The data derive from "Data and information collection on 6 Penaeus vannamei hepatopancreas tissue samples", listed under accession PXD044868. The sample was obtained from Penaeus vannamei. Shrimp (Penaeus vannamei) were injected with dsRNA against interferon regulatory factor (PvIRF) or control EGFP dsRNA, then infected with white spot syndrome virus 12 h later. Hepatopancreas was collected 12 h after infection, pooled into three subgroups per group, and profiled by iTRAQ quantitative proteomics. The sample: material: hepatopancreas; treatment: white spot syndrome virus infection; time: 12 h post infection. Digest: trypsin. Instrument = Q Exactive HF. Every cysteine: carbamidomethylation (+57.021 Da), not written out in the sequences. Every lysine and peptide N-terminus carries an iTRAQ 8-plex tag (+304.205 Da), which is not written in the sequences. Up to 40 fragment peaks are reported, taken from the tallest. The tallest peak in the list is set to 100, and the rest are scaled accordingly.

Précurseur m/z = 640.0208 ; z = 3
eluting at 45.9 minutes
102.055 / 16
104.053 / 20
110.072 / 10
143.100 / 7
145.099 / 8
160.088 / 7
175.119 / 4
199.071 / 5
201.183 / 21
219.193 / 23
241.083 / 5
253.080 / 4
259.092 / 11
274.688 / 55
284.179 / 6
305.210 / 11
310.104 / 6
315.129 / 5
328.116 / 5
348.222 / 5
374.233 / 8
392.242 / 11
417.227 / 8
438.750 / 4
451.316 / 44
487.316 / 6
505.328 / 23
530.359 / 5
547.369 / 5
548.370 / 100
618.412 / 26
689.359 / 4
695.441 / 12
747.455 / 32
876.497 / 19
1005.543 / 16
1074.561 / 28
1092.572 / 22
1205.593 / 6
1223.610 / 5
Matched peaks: 102.055 -> imm E, 104.053 -> imm M, 241.083 -> internal-EE-H2O, 259.092 -> internal-EE, 274.688 -> y2^2+, 305.210 -> cleaved tag, 348.222 -> y3^2+, 392.242 -> b1, 451.316 -> y1, 487.316 -> b2-H2O, 505.328 -> b2, 530.359 -> y2-H2O, 548.370 -> y2, 618.412 -> b3, 695.441 -> y3, 747.455 -> b4, 876.497 -> b5, 1005.543 -> b6, 1074.561 -> b7-H2O, 1092.572 -> b7, 1205.593 -> b8-H2O, 1223.610 -> b8
Suggested sequence: SILEEESMFPK
Probability: 99%
PTMs: only the fixed ones; Mass error: +1.4 ppm; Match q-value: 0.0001; Protein: Myosin heavy chain type 1 (MYH1, K4Q111); Protein's organism: Penaeus vannamei; Termini: one end was not made by the enzyme